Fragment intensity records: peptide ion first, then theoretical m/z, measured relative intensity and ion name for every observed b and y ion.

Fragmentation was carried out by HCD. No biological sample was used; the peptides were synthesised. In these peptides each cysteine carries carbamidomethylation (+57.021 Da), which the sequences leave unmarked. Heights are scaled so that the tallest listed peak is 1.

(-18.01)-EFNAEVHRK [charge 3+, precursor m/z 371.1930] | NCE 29
147.113 0.07 (y(1))
220.640 0.19 (y(3)^2)
259.108 0.26 (b(2))
270.174 0.53 (y(4)^2)
303.214 0.25 (y(2))
334.696 0.28 (y(5)^2)
370.214 1.00 (y(6)^2)
373.151 0.28 (b(3))
427.236 0.78 (y(7)^2)
440.273 0.83 (y(3))
444.188 0.03 (b(4))
500.770 0.03 (y(8)^2)
539.341 0.73 (y(4))
668.384 0.43 (y(5))
739.421 0.08 (y(6))

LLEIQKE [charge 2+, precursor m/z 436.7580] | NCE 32
148.060 0.10 (y(1))
227.175 0.50 (b(2))
276.155 1.00 (y(2))
356.218 0.23 (b(3))
404.214 0.31 (y(3))
517.298 0.31 (y(4))
646.341 0.87 (y(5))
759.425 0.38 (y(6))

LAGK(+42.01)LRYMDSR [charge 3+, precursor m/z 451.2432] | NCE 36
175.119 0.12 (y(1))
185.128 0.06 (b(2))
262.151 1.00 (y(2))
341.224 0.02 (b(6)^2)
377.178 0.02 (y(3))
470.737 0.02 (y(7)^2)
584.301 0.16 (y(9)^2)
619.819 0.22 (y(10)^2)
671.282 0.06 (y(5))

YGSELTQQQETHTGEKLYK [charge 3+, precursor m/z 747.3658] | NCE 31
147.113 0.19 (y(1))
221.092 0.31 (b(2))
308.124 0.16 (b(3))
310.176 0.19 (y(2))
423.260 0.11 (y(3))
437.167 0.07 (b(4))
538.790 0.06 (y(9)^2)
551.355 0.08 (y(4))
667.341 0.06 (y(11)^2)
737.419 0.06 (y(6))
795.400 0.19 (y(13)^2)
838.467 0.12 (y(7))
845.923 1.00 (y(14)^2)
902.465 0.59 (y(15)^2)
966.987 0.14 (y(16)^2)
1010.503 0.19 (y(17)^2)
1039.013 0.53 (y(18)^2)
1076.573 0.09 (y(9))
1333.675 0.11 (y(11))

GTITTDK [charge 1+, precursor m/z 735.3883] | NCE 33
147.113 0.26 (y(1))
159.076 0.08 (b(2))
262.140 0.58 (y(2))
272.160 0.08 (b(3))
363.187 0.76 (y(3))
373.208 0.28 (b(4))
464.235 1.00 (y(4))
474.256 0.03 (b(5))
577.319 0.23 (y(5))
589.283 0.04 (b(6))
678.367 0.04 (y(6))

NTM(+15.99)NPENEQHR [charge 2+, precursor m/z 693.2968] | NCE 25
175.119 0.15 (y(1))
216.098 0.08 (b(2))
312.178 0.08 (y(2))
363.133 0.23 (b(3))
440.236 0.08 (y(3))
477.176 0.23 (b(4))
569.279 0.15 (y(4))
585.751 0.62 (y(9)^2)
636.275 0.23 (y(10)^2)
683.322 0.15 (y(5))
812.365 0.08 (y(6))
909.417 1.00 (y(7))
1023.460 0.38 (y(8))
1211.475 0.08 (b(10))

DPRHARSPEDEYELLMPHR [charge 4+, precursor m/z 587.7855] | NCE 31
137.082 0.01 (y(3)^3)
175.119 0.14 (y(1))
205.119 0.16 (y(3)^2)
245.133 0.01 (b(6)^3)
270.639 0.06 (y(4)^2)
312.178 0.05 (y(2))
327.181 0.02 (y(5)^2)
383.723 0.02 (y(6)^2)
409.231 1.00 (y(3))
430.866 0.02 (b(11)^3)
523.760 0.16 (b(9)^2)
528.234 0.04 (b(13)^3)
540.271 0.49 (y(4))
581.273 0.04 (b(10)^2)
645.795 0.15 (b(11)^2)
653.355 0.32 (y(5))
727.326 0.11 (b(12)^2)
766.439 0.11 (y(6))
791.848 0.38 (b(13)^2)
848.390 0.26 (b(14)^2)
895.482 0.03 (y(7))
904.932 0.08 (b(15)^2)

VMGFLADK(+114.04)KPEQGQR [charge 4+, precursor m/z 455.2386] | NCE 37
175.119 0.06 (y(1))
231.116 0.04 (b(2))
288.138 0.04 (b(3))
303.178 0.01 (y(2))
357.680 0.02 (y(6)^2)
360.199 0.07 (y(3))
421.728 0.03 (y(7)^2)
488.258 0.11 (y(4))
542.797 0.11 (y(8)^2)
600.310 0.09 (y(9)^2)
617.300 0.05 (y(5))
635.829 0.12 (y(10)^2)
692.371 0.05 (y(11)^2)
714.353 1.00 (y(6))
794.416 0.01 (y(13)^2)
842.448 0.16 (y(7))
1084.586 0.03 (y(8))
1199.613 0.03 (y(9))
1270.650 0.03 (y(10))

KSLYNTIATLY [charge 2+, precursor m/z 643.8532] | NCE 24
182.081 0.53 (y(1))
295.165 0.48 (y(2))
329.218 0.02 (b(3))
396.213 0.11 (y(3))
410.732 0.06 (b(7)^2)
446.250 0.09 (b(8)^2)
467.250 0.09 (y(4))
492.282 0.06 (b(4))
496.774 0.37 (b(9)^2)
553.316 0.15 (b(10)^2)
580.334 0.02 (y(5))
606.325 0.03 (b(5))
707.372 0.07 (b(6))
820.456 0.24 (b(7))
891.493 0.36 (b(8))
958.488 0.01 (y(8))
992.541 1.00 (b(9))
1105.625 0.59 (b(10))

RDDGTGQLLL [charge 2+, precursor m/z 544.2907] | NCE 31
132.102 0.09 (y(1))
245.186 0.18 (y(2))
365.659 0.10 (b(7)^2)
387.162 0.04 (b(3))
422.201 0.06 (b(8)^2)
545.231 0.11 (b(5))
602.253 0.08 (b(6))
730.311 0.97 (b(7))
843.396 1.00 (b(8))
956.480 0.14 (b(9))